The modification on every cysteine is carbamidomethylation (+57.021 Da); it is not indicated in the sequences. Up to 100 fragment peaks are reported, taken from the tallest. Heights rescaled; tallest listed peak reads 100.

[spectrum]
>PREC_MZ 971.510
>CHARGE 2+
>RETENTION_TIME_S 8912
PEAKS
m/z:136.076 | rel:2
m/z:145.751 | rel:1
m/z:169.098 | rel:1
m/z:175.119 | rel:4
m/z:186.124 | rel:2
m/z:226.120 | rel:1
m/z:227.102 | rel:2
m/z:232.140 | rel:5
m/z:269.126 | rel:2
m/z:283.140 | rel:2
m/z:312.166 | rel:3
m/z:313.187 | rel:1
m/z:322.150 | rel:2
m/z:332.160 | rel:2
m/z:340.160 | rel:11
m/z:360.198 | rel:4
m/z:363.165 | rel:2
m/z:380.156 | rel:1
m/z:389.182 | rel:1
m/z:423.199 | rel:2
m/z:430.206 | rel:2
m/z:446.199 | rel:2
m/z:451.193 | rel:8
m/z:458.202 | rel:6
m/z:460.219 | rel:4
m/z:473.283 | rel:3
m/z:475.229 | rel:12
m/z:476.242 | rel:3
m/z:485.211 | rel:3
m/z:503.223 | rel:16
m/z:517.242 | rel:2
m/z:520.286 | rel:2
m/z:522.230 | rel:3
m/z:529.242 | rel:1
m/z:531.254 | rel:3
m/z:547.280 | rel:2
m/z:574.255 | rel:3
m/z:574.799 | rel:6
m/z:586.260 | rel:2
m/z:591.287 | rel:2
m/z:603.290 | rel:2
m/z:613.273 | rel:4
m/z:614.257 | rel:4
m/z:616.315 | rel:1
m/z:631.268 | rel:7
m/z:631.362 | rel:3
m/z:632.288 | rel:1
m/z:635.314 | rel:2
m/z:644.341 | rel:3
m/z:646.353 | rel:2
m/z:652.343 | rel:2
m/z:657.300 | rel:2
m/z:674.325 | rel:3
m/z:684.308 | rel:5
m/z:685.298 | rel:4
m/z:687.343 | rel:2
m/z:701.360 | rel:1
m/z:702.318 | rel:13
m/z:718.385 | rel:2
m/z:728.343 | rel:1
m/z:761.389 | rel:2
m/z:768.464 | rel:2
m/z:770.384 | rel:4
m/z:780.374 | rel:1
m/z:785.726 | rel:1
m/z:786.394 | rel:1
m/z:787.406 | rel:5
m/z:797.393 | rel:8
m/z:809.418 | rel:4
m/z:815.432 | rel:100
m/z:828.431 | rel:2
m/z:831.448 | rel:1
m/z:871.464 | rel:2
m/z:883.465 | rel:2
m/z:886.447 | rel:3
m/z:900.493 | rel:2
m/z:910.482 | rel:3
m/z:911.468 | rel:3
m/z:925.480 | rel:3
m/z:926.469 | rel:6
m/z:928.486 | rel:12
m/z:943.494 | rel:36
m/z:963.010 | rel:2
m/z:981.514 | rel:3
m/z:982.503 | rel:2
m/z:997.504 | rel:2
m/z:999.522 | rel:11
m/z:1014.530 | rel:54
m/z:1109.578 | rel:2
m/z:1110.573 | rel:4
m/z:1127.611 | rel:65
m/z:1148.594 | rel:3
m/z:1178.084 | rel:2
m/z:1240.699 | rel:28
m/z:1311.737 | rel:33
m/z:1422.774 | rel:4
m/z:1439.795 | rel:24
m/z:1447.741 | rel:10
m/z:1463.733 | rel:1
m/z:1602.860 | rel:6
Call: GGGPAYQAILAQPSGTLQGR, 0.99
Modifications: none
Chemical formula: C84H136N26O27
Explained intensity: 80%
Bonds covered: 14 of 19
Ion assignments: 175.119 = y1 +R | 232.140 = y2 +G | 360.198 = y3 +Q | 473.283 = y4 +L | 718.385 = y7 +SGT | 815.432 = y8 +P | 943.494 = y9 +Q | 1014.530 = y10 +A | 1127.611 = y11 +L | 1240.699 = y12 +I | 1311.737 = y13 +A | 1439.795 = y14 +Q | 1602.860 = y15 +Y | 269.126 = b4 | 340.160 = b5 +A | 503.223 = b6 +Y | 702.318 = b8 +QA | 928.486 = b10 +IL | 999.522 = b11 +A | 701.360 = y7-NH3 | 925.480 = y9-H2O | 926.469 = y9-NH3 | 997.504 = y10-NH3 | 1422.774 = y14-NH3 | 322.150 = b5-H2O | 485.211 = b6-H2O | 613.273 = b7-H2O | 614.257 = b7-NH3 | 684.308 = b8-H2O | 685.298 = b8-NH3 | 797.393 = b9-H2O | 910.482 = b10-H2O | 911.468 = b10-NH3 | 981.514 = b11-H2O | 982.503 = b11-NH3 | 1109.578 = b12-H2O | 312.166 = a5 | 475.229 = a6 | 674.325 = a8 | 900.493 = a10 | 169.098 = int(PA) | 226.120 = int(QP) | 283.140 = int(GGPA) | 313.187 = int(QAI) | 332.160 = int(PAY) | 363.165 = int(AYQ) | 389.182 = int(GPAY) | 460.219 = int(PAYQ) | 531.254 = int(PAYQA) | 644.341 = int(PAYQAI) | 136.076 = imm. Y

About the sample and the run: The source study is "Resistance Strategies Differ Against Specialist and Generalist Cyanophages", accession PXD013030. Experimental condition: organism: Synechococcus; treatment: cyanophage infection. The proteins were cleaved with trypsin. Mass spectrometer: Q Exactive. Fragmentation method: HCD.